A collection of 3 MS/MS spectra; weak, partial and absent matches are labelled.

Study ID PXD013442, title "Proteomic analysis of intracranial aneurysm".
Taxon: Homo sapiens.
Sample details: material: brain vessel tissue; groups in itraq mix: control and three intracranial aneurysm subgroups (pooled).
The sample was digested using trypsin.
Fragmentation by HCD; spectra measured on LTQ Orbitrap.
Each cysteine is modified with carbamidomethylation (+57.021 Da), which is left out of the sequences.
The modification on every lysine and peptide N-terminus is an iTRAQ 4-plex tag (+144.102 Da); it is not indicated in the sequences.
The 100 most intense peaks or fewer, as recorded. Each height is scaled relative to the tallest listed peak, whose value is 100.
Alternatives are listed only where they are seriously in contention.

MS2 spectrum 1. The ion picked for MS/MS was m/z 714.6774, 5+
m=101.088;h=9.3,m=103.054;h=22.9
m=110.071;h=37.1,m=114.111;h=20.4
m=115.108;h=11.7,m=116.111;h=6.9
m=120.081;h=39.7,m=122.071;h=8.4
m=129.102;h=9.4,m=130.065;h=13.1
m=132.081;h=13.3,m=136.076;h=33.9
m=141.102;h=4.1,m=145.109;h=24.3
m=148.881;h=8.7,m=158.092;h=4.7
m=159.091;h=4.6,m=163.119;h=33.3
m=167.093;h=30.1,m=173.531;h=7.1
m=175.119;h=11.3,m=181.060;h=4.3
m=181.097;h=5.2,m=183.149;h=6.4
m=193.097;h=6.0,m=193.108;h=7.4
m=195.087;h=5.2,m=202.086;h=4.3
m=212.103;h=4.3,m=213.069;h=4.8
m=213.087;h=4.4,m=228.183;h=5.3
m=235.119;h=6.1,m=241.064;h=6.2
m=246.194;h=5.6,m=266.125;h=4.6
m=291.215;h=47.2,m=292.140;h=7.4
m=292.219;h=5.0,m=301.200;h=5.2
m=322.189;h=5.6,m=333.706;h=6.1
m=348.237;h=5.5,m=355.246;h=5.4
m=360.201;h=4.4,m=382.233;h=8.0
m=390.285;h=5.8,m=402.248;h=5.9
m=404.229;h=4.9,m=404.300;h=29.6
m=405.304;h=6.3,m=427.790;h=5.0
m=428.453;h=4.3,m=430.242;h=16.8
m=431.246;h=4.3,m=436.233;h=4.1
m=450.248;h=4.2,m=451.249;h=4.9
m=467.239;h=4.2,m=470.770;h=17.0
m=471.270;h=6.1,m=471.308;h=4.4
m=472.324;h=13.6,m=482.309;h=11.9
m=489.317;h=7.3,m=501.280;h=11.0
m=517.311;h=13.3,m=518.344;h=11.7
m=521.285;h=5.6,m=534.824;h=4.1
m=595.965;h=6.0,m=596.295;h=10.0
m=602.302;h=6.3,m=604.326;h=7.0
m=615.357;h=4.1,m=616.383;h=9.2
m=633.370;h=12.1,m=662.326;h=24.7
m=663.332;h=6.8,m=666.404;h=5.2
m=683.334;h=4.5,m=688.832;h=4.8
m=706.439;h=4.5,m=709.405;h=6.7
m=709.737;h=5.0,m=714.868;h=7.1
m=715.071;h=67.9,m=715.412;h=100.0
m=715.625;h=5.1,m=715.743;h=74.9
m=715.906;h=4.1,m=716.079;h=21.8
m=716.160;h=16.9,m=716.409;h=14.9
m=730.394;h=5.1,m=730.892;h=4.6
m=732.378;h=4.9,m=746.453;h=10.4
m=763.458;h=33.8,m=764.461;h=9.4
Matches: no reliable match
Precursor neutral mass: 3568.351 Da

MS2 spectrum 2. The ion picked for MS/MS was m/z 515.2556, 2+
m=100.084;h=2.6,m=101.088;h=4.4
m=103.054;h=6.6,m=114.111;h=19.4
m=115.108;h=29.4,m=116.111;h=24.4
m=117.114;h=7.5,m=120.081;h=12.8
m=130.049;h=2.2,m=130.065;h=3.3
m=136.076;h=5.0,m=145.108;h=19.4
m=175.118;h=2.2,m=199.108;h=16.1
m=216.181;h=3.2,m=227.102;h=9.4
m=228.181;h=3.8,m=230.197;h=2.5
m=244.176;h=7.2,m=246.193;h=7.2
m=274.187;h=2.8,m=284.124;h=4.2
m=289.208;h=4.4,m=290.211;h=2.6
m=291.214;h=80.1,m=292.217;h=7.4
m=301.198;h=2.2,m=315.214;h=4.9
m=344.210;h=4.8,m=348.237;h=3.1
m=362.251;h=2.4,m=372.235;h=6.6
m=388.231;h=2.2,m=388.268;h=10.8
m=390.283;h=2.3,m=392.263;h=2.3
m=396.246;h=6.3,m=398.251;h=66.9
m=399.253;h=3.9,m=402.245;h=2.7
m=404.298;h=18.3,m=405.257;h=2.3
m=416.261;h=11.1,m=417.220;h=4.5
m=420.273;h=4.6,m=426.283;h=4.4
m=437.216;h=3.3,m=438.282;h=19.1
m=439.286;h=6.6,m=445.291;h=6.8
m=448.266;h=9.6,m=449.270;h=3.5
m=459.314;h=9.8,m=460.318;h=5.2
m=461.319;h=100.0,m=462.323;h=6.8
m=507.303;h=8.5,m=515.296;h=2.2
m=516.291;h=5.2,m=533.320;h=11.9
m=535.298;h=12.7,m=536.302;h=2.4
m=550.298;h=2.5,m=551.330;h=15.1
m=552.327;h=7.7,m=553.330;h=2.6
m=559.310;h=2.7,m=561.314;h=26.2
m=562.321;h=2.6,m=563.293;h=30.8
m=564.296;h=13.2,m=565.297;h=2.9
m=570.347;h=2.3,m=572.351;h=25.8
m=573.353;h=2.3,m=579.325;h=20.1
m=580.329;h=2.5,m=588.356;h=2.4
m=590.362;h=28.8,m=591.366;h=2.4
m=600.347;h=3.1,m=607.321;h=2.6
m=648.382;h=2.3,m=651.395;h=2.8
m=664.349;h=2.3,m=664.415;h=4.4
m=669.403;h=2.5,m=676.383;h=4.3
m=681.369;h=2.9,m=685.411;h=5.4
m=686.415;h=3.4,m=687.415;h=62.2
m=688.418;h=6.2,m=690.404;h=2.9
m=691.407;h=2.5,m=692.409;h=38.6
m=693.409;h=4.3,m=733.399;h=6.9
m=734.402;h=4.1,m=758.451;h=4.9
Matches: no peptide assigned
Precursor neutral mass: 1028.497 Da

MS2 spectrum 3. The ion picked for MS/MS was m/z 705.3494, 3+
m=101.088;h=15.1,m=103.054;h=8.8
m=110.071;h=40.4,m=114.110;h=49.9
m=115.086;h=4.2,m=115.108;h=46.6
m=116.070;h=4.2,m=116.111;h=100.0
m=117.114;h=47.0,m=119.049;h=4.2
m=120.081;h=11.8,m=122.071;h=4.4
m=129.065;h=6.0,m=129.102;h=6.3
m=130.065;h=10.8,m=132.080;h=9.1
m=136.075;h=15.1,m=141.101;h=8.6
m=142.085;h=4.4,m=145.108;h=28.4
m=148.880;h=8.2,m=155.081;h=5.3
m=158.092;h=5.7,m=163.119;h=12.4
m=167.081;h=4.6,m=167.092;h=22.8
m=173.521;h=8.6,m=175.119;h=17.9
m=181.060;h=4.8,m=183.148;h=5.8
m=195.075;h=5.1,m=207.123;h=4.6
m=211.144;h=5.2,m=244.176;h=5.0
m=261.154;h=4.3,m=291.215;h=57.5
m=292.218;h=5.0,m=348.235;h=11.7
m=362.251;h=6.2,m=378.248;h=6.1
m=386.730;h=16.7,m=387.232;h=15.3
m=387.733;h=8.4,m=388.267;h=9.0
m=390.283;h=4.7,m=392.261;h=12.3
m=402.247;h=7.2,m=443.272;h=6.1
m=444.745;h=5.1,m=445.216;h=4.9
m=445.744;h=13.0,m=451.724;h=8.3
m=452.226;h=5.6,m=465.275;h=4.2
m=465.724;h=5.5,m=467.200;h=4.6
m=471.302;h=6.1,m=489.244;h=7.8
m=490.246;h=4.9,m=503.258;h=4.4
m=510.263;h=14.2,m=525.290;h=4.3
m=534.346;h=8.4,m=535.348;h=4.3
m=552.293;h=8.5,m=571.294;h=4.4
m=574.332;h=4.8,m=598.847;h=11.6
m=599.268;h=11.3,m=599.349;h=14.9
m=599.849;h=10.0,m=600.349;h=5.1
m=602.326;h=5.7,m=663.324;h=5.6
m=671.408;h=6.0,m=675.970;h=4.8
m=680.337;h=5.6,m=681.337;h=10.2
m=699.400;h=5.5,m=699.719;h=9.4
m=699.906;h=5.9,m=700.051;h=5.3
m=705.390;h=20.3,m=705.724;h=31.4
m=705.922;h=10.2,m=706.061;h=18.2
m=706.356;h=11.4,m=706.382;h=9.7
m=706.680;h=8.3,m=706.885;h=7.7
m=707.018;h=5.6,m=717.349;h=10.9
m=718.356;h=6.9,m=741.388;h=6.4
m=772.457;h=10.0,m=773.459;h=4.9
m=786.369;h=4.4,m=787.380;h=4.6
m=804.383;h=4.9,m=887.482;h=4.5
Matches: no confident match
Precursor neutral mass: 2113.026 Da